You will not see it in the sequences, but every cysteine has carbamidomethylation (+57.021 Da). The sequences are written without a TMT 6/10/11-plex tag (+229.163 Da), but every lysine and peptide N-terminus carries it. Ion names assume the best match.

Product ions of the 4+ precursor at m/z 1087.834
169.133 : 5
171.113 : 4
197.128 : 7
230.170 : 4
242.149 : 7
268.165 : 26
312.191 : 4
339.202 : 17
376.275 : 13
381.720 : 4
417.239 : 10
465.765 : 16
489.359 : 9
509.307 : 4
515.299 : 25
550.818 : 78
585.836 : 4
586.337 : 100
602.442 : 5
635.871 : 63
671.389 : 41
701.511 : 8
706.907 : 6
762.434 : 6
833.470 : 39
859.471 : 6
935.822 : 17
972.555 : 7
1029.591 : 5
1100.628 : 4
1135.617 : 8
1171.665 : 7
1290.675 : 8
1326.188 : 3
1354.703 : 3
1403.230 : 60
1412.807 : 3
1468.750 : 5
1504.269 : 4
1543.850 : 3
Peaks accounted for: 376.275 = y1+; 489.359 = y2+; 602.442 = y3+; 701.511 = y4+; 1290.675 = y20++; 1326.188 = y21++; 1354.703 = y22++; 1403.230 = y23++; 935.822 = y23+++; 1468.750 = y24++; 1504.269 = y25++; 762.434 = b6+; 833.470 = b7+; 1029.591 = b9+; 1100.628 = b10+; 1171.665 = b11+; 1412.807 = b14+; 1543.850 = b15+; 242.149 = internal-VAA; 268.165 = internal-APV; 339.202 = internal-AAPV; 509.307 = internal-PVAAVA; 230.170 = tag ion
Match: FGVSAAAPVAAVAAMPGAGGGEAAAEEEEKTEFDVILK
ID confidence: fairly high, 90%
Modifications: only the fixed ones
Chemical formula: C185[13C]12H314N43[15N]3O61S
Monoisotopic mass: 4347.2917 Da
Share of listed intensity explained: 40%
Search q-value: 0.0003
From protein: Large ribosomal subunit protein bL12 (rplL, A0A6P1ZGX8)
Protein's organism: Oceanidesulfovibrio marinus

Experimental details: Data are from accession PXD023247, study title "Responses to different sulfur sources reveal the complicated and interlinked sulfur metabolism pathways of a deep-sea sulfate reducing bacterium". Sample organism: Oceanidesulfovibrio marinus. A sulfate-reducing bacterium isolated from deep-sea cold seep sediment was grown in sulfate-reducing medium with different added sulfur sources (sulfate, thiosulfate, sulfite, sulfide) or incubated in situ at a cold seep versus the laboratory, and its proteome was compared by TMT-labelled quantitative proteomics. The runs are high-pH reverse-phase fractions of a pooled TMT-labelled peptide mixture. The sample: run type: fraction series; strain: CS1; material: cells. Digestion of the proteins employed trypsin. Fragmentation: HCD; instrument: Q Exactive Plus.